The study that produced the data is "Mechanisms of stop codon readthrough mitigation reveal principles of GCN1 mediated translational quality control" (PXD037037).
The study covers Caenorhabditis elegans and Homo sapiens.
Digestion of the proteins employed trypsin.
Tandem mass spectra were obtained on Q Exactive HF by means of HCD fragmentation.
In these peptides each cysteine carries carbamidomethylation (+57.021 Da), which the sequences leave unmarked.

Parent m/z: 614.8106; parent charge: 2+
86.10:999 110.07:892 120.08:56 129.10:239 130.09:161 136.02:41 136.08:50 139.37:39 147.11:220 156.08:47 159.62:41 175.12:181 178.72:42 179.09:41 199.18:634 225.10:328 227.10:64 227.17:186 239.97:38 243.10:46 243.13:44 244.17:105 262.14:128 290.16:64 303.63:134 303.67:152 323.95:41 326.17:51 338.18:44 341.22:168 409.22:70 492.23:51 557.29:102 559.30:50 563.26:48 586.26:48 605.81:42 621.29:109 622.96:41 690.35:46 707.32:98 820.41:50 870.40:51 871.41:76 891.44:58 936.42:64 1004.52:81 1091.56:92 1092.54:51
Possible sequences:
  HSLALGSATEDK	99%
Modifications: none
Calculated mass: 1227.6095 Da
Precursor error: -2.3 ppm
Explained intensity: 56%
Backbone bonds with an ion: 9 of 11
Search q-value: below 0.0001
Protein match: Nucleoporin NUP188 (NUP188, Q5SRE5)
Position in protein: 1251-1262
Species: Homo sapiens
Order not shown by the fragments: S7-A8, T9-E10
Labelled peaks:
86.10 999 imm L/I
110.07 892 imm H
120.08 56 n/a
129.10 239 y1-H2O
130.09 161 y1-NH3
136.02 41 n/a
136.08 50 n/a
139.37 39 n/a
147.11 220 y1
156.08 47 n/a
159.62 41 n/a
175.12 181 n/a
178.72 42 n/a
179.09 41 n/a
199.18 634 n/a
225.10 328 b2
227.10 64 n/a
227.17 186 n/a
239.97 38 n/a
243.10 46 n/a
243.13 44 n/a
244.17 105 n/a
262.14 128 y2
290.16 64 b6^2
303.63 134 n/a
303.67 152 n/a
323.95 41 n/a
326.17 51 n/a
338.18 44 b3
341.22 168 n/a
409.22 70 b4
492.23 51 y4
557.29 102 n/a
559.30 50 n/a
563.26 48 n/a
586.26 48 n/a
605.81 42 parent-H2O^2
621.29 109 n/a
622.96 41 n/a
690.35 46 n/a
707.32 98 y7
820.41 50 y8
870.40 51 n/a
871.41 76 n/a
891.44 58 y9
936.42 64 n/a
1004.52 81 y10
1091.56 92 y11
1092.54 51 n/a